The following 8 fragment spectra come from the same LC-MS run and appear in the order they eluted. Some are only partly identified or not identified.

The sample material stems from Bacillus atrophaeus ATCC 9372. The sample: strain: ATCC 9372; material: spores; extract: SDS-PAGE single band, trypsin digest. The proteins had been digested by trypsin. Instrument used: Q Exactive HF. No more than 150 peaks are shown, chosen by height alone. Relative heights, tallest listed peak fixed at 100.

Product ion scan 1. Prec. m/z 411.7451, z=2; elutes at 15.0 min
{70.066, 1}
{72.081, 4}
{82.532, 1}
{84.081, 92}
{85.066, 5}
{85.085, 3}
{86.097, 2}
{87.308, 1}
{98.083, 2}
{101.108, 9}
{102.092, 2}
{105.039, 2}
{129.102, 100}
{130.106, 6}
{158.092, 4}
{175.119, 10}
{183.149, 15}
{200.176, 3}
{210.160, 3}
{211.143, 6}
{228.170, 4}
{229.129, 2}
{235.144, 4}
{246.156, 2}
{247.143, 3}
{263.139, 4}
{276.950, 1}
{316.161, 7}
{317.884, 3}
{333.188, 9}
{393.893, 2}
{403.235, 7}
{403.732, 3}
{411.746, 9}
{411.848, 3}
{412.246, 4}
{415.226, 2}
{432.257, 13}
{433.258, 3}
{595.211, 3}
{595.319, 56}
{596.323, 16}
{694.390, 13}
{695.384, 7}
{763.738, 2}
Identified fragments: {"175.119": "y1", "246.156": "y2", "333.188": "y3", "432.257": "y4", "595.319": "y5", "694.390": "y6", "228.170": "b2", "158.092": "y1-NH3", "229.129": "y2-NH3", "316.161": "y3-NH3", "415.226": "y4-NH3", "210.160": "b2-H2O", "211.143": "b2-NH3", "101.108": "a1", "200.176": "a2", "403.235": "precursor-NH3++", "411.746": "precursor++", "72.081": "V immonium", "84.081": "K-NH3 immonium", "85.085": "K-NH3 immonium isotope", "412.246": "precursor++ isotope", "433.258": "y4 isotope", "596.323": "y5 isotope"}
Putative peptide: KVYVSAR
How sure: very high
Chemical formula: C37H63N11O10
Precursor error: -0.4 ppm
Explained intensity: 62%
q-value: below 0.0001
Protein match: Large ribosomal subunit protein bL28 (rpmB, A0ABM5LWD5)

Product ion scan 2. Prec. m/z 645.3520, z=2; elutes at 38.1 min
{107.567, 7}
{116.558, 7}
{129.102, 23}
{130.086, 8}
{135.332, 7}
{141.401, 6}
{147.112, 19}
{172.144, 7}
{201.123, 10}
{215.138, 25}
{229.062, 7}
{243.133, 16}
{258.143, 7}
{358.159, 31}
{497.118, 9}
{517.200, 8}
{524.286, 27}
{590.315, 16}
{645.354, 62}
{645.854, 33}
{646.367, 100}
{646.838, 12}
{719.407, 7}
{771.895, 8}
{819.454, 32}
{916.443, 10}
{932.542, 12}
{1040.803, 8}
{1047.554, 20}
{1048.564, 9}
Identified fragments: {"147.112": "y1", "590.315": "y5", "819.454": "y7", "932.542": "y8", "524.286": "y9++", "243.133": "b2", "358.159": "b3", "129.102": "y1-H2O", "130.086": "y1-NH3", "258.143": "y2-NH3", "215.138": "a2"}
Putative peptide: LEDITKESVQK
How sure: very high
Chemical formula: C55H96N14O21
Precursor error: +1.6 ppm
Explained intensity: 39%
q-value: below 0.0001
Protein match: ATP-dependent dethiobiotin synthetase BioD (bioD, A0ABM5M052)

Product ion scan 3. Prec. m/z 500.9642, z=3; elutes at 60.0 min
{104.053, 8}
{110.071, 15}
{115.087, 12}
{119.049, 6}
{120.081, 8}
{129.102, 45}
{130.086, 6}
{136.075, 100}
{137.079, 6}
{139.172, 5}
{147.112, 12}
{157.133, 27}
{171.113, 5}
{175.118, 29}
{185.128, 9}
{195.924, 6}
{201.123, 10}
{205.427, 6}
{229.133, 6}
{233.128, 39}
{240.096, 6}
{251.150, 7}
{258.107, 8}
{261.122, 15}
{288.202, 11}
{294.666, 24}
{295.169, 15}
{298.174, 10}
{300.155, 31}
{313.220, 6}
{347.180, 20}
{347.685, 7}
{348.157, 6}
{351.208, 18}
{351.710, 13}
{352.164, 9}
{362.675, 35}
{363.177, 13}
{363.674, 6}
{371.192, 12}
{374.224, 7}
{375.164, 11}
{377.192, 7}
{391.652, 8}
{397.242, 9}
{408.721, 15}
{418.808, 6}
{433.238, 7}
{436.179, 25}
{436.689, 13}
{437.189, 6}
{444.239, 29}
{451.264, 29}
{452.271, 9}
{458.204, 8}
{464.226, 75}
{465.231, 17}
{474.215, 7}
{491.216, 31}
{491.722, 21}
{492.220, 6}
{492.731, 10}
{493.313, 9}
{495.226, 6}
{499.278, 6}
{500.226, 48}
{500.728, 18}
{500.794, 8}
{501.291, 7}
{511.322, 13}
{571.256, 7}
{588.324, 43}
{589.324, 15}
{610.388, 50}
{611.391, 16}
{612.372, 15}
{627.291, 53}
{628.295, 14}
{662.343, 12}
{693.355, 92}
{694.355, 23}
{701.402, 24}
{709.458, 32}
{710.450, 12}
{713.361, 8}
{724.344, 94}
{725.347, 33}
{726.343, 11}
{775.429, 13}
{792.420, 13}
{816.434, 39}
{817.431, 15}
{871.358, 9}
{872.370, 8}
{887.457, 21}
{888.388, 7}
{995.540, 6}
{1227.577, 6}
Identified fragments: {"147.112": "y1", "433.238": "y4", "693.355": "y6", "347.180": "y6++", "792.420": "y7", "313.220": "b3", "511.322": "b5", "610.388": "b6", "709.458": "b7", "129.102": "y1-H2O", "130.086": "y1-NH3", "201.123": "y2-NH3", "493.313": "b5-H2O", "298.174": "internal-PTV", "375.164": "internal-PYN", "397.242": "internal-PTVV", "136.075": "Y immonium", "137.079": "Y immonium isotope", "347.685": "y6++ isotope", "611.391": "b6 isotope", "694.355": "y6 isotope"}
Putative peptide: KIAPTVVVPYNTAK
How sure: very high
Chemical formula: C70H117N17O19
Precursor error: -0.3 ppm
Explained intensity: 28%
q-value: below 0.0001
Protein match: ABC transporter ferrioxamine binding lipoprotein (BATR1942_17840, A0ABM5M2Q3)
Probable second peptide in the scan: IKQELYPYSMAR/3 at m/z 500.26, with y1 175.118, y3 377.192, y4 464.226, b5 612.372, y5 627.291, y6 724.344, b6 775.429

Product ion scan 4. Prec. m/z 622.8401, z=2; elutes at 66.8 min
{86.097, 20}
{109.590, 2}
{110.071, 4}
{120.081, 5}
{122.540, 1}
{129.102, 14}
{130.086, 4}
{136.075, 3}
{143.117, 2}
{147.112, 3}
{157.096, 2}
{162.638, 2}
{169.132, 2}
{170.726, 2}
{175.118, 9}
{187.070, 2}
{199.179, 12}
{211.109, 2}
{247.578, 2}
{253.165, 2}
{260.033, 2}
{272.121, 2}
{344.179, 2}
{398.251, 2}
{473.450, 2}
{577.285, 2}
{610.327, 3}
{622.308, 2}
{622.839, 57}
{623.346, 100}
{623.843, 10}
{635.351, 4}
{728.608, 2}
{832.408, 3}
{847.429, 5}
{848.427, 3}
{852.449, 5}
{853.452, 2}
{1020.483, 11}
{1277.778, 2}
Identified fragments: {"175.118": "y1", "635.351": "y5", "847.429": "y7", "398.251": "b4", "610.327": "b6", "852.449": "b8", "622.839": "precursor++", "86.097": "L/I immonium", "120.081": "F immonium", "848.427": "y7 isotope", "853.452": "b8 isotope"}
Putative peptide: GAIRPDIEAFR
How sure: high
Chemical formula: C55H89N17O16
Precursor error: -1.3 ppm
Explained intensity: 37%
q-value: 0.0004
Protein match: tRNA uridine(34) hydroxylase (trhO, A0ABN3ZL41)

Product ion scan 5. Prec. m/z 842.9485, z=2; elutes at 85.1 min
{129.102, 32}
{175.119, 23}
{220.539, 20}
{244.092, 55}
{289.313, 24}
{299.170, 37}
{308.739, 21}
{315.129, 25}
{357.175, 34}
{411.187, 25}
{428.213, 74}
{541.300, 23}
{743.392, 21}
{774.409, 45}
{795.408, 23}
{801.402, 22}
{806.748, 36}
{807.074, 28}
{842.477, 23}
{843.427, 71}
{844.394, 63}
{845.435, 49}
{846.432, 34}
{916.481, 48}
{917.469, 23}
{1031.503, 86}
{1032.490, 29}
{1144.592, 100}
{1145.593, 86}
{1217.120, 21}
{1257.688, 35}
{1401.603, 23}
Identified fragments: {"774.409": "y8", "845.435": "y9", "916.481": "y10", "1031.503": "y11", "1144.592": "y12", "1257.688": "y13", "299.170": "b3", "428.213": "b4", "541.300": "b5", "129.102": "y1-H2O", "411.187": "b4-NH3", "244.092": "internal-NE", "315.129": "internal-ANE", "357.175": "internal-NEI", "846.432": "y9 isotope", "1145.593": "y12 isotope"}
Putative peptide: LANEILDAANNTGAAVK
How sure: high
Chemical formula: C71H121N21O26
Precursor error: +1.9 ppm
Explained intensity: 62%
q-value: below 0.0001
Protein match: Small ribosomal subunit protein uS7 (rpsG, A0ABN3ZGN3)

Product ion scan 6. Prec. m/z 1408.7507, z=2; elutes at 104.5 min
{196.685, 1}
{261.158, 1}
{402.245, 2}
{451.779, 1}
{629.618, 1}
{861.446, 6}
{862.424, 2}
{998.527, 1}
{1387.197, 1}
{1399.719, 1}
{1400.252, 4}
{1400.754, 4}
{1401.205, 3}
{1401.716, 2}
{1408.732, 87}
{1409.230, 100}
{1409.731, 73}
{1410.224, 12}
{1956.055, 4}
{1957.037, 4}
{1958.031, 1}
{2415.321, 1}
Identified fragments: {"402.245": "y4", "861.446": "y9", "998.527": "b10", "1956.055": "b19", "1399.719": "precursor-H2O++", "1400.252": "precursor-NH3++", "1400.754": "precursor-NH3++ isotope"}
Putative peptide: SASIVGVNNRPLLVLYGSDTGTAEGVAR
How sure: low

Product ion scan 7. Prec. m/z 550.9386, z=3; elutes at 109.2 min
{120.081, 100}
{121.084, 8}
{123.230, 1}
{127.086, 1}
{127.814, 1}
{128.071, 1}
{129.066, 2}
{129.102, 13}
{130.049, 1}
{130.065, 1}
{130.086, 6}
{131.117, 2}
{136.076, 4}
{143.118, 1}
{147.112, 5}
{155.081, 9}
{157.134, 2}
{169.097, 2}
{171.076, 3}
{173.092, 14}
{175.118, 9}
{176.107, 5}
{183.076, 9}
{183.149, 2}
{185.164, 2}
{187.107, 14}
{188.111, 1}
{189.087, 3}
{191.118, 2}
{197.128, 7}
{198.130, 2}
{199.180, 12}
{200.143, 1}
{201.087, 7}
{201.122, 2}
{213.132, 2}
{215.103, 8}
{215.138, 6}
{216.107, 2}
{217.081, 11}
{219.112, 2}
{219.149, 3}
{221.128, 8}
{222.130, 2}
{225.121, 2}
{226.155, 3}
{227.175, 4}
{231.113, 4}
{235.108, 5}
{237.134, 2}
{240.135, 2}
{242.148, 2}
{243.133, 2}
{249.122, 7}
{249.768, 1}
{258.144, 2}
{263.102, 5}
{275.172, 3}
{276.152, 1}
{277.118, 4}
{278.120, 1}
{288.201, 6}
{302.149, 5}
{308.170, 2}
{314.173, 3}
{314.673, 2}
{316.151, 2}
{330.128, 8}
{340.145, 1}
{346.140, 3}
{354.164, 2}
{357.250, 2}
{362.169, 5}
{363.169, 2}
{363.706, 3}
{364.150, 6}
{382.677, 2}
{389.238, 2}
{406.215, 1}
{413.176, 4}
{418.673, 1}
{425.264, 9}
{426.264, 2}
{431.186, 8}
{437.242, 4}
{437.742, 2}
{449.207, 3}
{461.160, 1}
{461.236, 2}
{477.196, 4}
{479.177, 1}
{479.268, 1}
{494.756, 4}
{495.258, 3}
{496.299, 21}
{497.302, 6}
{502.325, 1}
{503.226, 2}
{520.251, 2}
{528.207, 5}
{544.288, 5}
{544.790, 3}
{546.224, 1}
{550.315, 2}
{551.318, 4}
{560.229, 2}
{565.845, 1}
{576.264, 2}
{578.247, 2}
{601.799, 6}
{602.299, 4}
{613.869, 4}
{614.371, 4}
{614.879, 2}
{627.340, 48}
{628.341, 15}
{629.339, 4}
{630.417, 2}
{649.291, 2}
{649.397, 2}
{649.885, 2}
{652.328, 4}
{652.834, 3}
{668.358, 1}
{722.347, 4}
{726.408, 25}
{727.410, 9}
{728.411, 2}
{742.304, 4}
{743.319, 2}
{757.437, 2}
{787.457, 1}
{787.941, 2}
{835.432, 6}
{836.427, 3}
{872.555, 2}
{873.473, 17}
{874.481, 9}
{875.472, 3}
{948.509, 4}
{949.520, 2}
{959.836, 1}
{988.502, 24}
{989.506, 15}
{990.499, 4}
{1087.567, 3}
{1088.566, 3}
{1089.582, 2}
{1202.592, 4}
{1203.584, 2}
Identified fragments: {"175.118": "y1", "288.201": "y2", "425.264": "y3", "213.132": "y3++", "496.299": "y4", "627.340": "y5", "314.173": "y5++", "726.408": "y6", "363.706": "y6++", "873.473": "y7", "437.242": "y7++", "988.502": "y8", "494.756": "y8++", "1087.567": "y9", "544.288": "y9++", "1202.592": "y10", "601.799": "y10++", "652.328": "y11++", "201.087": "b2", "449.207": "b4", "479.268": "y4-NH3", "240.135": "y4-NH3++", "183.076": "b2-H2O", "431.186": "b4-H2O", "546.224": "b5-H2O", "173.092": "a2", "187.107": "internal-DV-CO", "189.087": "internal-TD-CO", "191.118": "internal-AF-CO", "215.103": "internal-DV", "217.081": "internal-TD", "219.112": "internal-AF", "221.128": "internal-FT-CO", "231.113": "internal-FT-H2O", "235.108": "internal-DF-CO", "249.122": "internal-FT", "263.102": "internal-DF", "316.151": "internal-TDV", "330.128": "internal-DVD", "340.145": "internal-MAH", "346.140": "internal-FTD-H2O", "362.169": "internal-VDF", "364.150": "internal-FTD", "461.236": "internal-VDFV", "477.196": "internal-DVDF", "120.081": "F immonium", "121.084": "F immonium isotope", "188.111": "internal-DV-CO isotope", "216.107": "internal-DV isotope", "222.130": "internal-FT-CO isotope", "314.673": "y5++ isotope", "363.169": "internal-VDF isotope", "426.264": "y3 isotope", "437.742": "y7++ isotope", "495.258": "y8++ isotope", "497.302": "y4 isotope", "544.790": "y9++ isotope", "602.299": "y10++ isotope", "628.341": "y5 isotope", "629.339": "y5 2nd isotope", "652.834": "y11++ isotope", "727.410": "y6 isotope", "728.411": "y6 2nd isotope", "874.481": "y7 isotope", "989.506": "y8 isotope", "1088.566": "y9 isotope"}
Putative peptide: EAFTDVDFVMAHIR
How sure: very high
Chemical formula: C74H111N19O22S
Precursor error: +4.1 ppm
Explained intensity: 70%
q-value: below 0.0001
Protein match: 6-phospho-alpha-glucosidase (BATR1942_01695, A0ABN3Z6S0)

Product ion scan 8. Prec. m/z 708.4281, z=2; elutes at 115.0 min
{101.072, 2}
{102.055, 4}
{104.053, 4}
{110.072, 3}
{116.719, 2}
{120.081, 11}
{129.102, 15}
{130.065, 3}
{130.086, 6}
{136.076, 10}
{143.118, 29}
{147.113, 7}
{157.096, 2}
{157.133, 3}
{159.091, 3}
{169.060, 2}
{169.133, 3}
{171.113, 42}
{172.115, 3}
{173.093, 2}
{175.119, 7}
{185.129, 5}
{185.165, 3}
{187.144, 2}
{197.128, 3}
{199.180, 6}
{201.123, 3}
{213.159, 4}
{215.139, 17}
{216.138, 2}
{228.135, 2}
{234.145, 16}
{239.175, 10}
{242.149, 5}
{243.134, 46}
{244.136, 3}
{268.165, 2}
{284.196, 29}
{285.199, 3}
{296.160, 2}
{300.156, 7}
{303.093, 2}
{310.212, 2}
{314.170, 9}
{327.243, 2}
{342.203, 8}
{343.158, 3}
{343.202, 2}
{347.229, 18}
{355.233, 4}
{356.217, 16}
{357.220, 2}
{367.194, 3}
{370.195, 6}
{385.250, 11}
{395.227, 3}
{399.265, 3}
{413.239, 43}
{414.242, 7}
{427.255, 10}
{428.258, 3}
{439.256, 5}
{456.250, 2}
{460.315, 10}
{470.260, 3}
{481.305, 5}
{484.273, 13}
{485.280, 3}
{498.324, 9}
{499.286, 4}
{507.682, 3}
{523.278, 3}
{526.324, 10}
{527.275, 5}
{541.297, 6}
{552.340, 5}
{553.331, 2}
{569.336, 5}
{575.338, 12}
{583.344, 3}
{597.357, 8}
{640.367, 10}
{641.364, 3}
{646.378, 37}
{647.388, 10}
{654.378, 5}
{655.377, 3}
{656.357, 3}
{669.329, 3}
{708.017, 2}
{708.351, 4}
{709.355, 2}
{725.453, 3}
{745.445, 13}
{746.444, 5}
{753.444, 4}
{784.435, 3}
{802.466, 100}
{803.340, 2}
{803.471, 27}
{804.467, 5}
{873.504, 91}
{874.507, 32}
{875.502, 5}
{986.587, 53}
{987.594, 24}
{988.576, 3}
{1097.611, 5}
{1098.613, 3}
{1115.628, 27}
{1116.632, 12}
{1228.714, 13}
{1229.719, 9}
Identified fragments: {"147.113": "y1", "646.378": "y5", "745.445": "y6", "129.102": "y1-H2O", "130.086": "y1-NH3", "541.297": "b5-NH3", "654.378": "b6-NH3", "753.444": "b7-NH3", "101.072": "Q immonium", "102.055": "E immonium", "647.388": "y5 isotope", "655.377": "b6-NH3 isotope", "746.444": "y6 isotope"}
Putative peptide: KQTTVIVELKEK
How sure: low